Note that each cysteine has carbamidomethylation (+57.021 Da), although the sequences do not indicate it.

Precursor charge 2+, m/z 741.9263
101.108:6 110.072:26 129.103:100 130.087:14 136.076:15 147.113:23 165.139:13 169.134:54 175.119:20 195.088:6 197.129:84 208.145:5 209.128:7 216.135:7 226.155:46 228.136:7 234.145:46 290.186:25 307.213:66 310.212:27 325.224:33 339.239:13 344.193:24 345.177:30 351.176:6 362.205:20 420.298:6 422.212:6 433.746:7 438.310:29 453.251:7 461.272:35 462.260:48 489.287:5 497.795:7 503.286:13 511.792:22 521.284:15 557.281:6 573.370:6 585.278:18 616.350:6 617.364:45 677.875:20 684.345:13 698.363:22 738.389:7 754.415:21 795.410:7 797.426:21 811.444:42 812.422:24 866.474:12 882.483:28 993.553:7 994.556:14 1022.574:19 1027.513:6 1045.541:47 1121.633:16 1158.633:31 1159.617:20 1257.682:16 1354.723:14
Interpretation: KPVIYAGHGVVQSK (prob. 99%)
PTMs: none
Elemental formula: C68H111N19O18
Theoretical neutral mass: 1481.8354 Da
Error: +1.8 ppm
Explained intensity: 81%
Residues whose order the peaks leave open: none
Annotated peaks: 147.113 (y1), 234.145 (y2), 362.205 (y3), 461.272 (y4), 617.364 (y6), 754.415 (y7), 811.444 (y8), 882.483 (y9), 1045.541 (y10), 1158.633 (y11), 1257.682 (y12), 1354.723 (y13), 677.875 (y13^2), 226.155 (b2), 325.224 (b3), 438.310 (b4), 866.474 (b8), 433.746 (b8^2), 462.260 (b9^2), 1022.574 (b10), 511.792 (b10^2), 1121.633 (b11), 129.103 (y1-H2O), 130.087 (y1-NH3), 216.135 (y2-H2O), 344.193 (y3-H2O), 345.177 (y3-NH3), 1027.513 (y10-H2O), 208.145 (b2-H2O), 209.128 (b2-NH3), 307.213 (b3-H2O), 420.298 (b4-H2O), 453.251 (b9-H2O^2), 503.286 (b10-NH3^2), 616.350 (b12-H2O^2), 101.108 (a1), 169.134 (int PV-CO), 195.088 (int GH), 197.129 (int PV), 228.136 (int VQ), 310.212 (int PVI), 351.176 (int GHGV), 110.072 (H immonium), 136.076 (Y immonium)

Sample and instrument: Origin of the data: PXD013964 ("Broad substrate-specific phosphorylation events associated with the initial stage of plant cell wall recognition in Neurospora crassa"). The analysed material came from Neurospora crassa. Sample conditions: strain: FGSC 2489; genotype: wild type; medium: Vogel's salts, pre-grown on 2% sucrose; treatment: D-galacturonic acid + L-rhamnose; dose: 1 mM each; time: 2 minute. Proteolysis was carried out with trypsin. MS instrument: Q Exactive.